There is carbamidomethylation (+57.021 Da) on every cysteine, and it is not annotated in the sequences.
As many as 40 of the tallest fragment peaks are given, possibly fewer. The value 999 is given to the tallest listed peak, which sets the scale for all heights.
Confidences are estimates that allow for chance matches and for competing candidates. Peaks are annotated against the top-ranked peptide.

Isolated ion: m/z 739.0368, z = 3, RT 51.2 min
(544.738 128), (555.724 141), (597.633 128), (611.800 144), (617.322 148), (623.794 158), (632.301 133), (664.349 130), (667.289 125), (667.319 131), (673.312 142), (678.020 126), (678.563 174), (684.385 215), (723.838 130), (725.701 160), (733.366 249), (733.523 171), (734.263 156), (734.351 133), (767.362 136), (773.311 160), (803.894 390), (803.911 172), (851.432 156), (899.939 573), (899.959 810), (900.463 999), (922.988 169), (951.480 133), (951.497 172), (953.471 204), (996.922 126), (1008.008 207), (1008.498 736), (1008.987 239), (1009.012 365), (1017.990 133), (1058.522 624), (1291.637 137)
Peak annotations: 851.43 (y15^2+), 899.96 (y16^2+ +P), 1058.52 (y19^2+ +TDT), 733.37 (prec-NH3^3+), 900.46 (y16^2+ iso1)
Ranked matches:
- VTDTPGYDTHGLPIEVMIEK (confidence 90%)
Mods: none
Bonds covered: 3 of 19
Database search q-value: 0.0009
Source protein: Isoleucine--tRNA ligase (NEF87_004628, A0ABY6HXU0)
Residues: 77-96
Species: Candidatus Lokiarchaeum
Stretches of unproven order: T2-T4, G6-K20

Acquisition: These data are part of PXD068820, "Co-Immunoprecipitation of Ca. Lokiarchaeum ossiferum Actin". The sample under study is from Candidatus Lokiarchaeum ossiferum. Recorded for this sample: material: formaldehyde-crosslinked cell lysate; treatment: IgG beads (control); extract: immunoprecipitation, on-bead digest. Protease used: trypsin. The mass spectrometer was timsTOF HT.